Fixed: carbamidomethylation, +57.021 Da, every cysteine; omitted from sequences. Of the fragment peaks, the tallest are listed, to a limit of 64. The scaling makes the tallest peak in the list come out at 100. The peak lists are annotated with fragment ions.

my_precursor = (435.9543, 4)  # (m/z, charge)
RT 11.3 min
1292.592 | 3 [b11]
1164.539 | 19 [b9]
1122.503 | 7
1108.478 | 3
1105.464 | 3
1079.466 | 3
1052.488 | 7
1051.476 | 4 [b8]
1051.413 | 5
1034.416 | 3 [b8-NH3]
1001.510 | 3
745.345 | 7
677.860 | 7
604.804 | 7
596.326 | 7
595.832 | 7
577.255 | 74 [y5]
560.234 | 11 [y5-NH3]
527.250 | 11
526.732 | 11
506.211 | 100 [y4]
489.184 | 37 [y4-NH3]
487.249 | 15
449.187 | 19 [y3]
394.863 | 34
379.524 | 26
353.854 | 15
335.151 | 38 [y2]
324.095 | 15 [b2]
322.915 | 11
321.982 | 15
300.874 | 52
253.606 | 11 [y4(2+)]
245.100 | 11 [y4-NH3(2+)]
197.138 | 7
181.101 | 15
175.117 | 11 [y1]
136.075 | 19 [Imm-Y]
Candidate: YCYHDKLAIAGNCR, probability 99%
Formula: C74H113N23O22S2 | Theoretical neutral mass: 1739.7872 Da | Intensity explained: 57% | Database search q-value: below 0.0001 | Observed mass: 1739.788 Da

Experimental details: Proteolysis: trypsin. The instrument was TripleTOF 6600+.